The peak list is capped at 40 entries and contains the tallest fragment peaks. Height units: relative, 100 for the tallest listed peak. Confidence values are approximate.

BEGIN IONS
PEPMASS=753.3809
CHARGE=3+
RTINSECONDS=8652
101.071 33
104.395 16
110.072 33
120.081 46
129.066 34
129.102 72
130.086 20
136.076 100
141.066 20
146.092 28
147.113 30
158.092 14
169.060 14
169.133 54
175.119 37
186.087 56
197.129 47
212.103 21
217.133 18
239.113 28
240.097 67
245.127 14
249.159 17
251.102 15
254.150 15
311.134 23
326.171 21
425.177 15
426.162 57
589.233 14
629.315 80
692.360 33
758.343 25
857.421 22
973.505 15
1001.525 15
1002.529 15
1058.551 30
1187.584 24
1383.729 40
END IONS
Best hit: QQADYIGVPVEGPFKPGHYR
Probability: 90%
Modified residues: none; Molecular formula: C104H152N28O29; Calculated mass: 2257.1280 Da; Bonds covered: 6 of 19; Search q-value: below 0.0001; Protein: Adenosylhomocysteinase (ahcY, Q7WQX5); Location: 452-471; Residues the ladder does not order: Q1-V8, P9-V10, P13-K15, P16-Y19
Annotation: a1 (101.07); imm(H) (110.07); imm(F) (120.08); imm(Y) (136.08); y1-NH3 (158.09); VP-CO internal (169.13); y1 (175.12); VP internal (197.13); PF-CO internal (217.13); b2-H2O (239.11); b2-NH3 (240.10); PF internal (245.13); GVP internal (254.15); b3-NH3 (311.13); PVE internal (326.17); b4-H2O (425.18); b4-NH3 (426.16); y5 (629.32); y12²⁺ (692.36); b7-H2O (758.34); b8-H2O (857.42); y8 (1001.53); y8+i (1002.53); y9 (1058.55); y10 (1187.58); y12 (1383.73)

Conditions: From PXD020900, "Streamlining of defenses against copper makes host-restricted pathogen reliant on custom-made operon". The sample was sourced from Bordetella bronchiseptica. Conditions of this sample: material: cells; medium: Stainer-Scholte medium. Protein digestion was performed with trypsin. Analysis was carried out on Q Exactive.